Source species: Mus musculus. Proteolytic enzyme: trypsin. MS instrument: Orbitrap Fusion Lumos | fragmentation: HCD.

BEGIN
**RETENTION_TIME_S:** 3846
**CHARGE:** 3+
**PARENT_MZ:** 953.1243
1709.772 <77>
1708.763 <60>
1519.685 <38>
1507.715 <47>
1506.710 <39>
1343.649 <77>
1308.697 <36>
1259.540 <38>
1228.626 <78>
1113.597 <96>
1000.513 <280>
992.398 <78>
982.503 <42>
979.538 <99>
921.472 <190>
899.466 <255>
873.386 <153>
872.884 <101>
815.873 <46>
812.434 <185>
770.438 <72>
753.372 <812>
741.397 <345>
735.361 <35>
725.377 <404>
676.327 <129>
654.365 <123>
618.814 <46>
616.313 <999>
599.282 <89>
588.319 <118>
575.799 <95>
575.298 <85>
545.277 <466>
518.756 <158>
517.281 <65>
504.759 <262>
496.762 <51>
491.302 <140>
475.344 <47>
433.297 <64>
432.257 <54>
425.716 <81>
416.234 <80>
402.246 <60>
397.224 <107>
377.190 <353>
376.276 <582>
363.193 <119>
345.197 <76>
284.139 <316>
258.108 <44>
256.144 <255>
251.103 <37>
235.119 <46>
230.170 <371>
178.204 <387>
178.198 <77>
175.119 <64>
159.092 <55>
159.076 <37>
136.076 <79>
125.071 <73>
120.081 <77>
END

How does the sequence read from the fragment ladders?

The neutral mass of the precursor (m/z 953.1243, 3+) is 2856.351 Da.

y fragments, read from the C-terminus, starting with one water and one proton (19.018):
y1 376.276: +357.258 = K(+229.16)
y2 491.302: +115.026 = D
y3 654.365: +163.063 = Y
y4 741.397: +87.032 = S
y5 812.434: +71.037 = A
y6 899.466: +87.032 = S
y7 1000.513: +101.047 = T
y8 1113.597: +113.084 = L/I
y9 1228.626: +115.029 = D
y10 1343.649: +115.023 = D
y11 1506.710: +163.061 = Y
y13 1708.763: +202.053 = perhaps D + S (order unknown)
Delta (MH+ - last y): 1148.60 = residues not identified by this step

b-ion series, N-terminus onward, starting at 1.007 (a proton):
b1 345.197: +344.190 = D with the terminal +229.16
b2 416.234: +71.037 = A
b3 545.277: +129.043 = E
b4 616.313: +71.036 = A
b5 753.372: +137.059 = H

From b 753.372, y 1708.763 and the neutral mass: 396.23 = residues not identified by this step

So far the sequence reads (tmt)-DAEAH[gap 396.23][gap 202.053]YDDLTSASYDK(tmt), with masses in place of the unread parts. I and L are not distinguished.

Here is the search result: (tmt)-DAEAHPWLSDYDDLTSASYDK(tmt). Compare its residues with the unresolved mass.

The gap of 396.23 is PWL, calculated 396.216.
The gap of 202.053 is SD, calculated 202.059.
The peptide's calculated mass is 2856.350 Da.

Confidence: 0.99
Marked peaks: 136.08: immonium Y | 159.08: int(SA) | 159.09: immonium W | 230.17: cleaved tag | 235.12: int(HP) | 251.10: int(SY) | 256.14: int(PW-CO) | 284.14: int(PW) | 345.20: b1 | 376.28: y1 | 377.19: b5^2 | 397.22: int(PWL) | 416.23: b2 | 425.72: b6^2 | 491.30: y2 | 517.28: a3 | 518.76: b7^2 | 545.28: b3 | 575.30: b8^2 | 575.80: b8^2+i | 588.32: a4 | 599.28: int(PWLSD) | 616.31: b4 | 618.81: b9^2 | 654.37: y3 | 676.33: b10^2 | 725.38: a5 | 735.36: b5-H2O | 741.40: y4 | 753.37: b5 | 812.43: y5 | 872.88: b13^2 | 873.39: b13^2+i | 899.47: y6 | 982.50: y7-H2O | 1000.51: y7 | 1113.60: y8 | 1228.63: y9 | 1343.65: y10 | 1506.71: y11 | 1507.72: y11+i | 1708.76: y13 | 1709.77: y13+i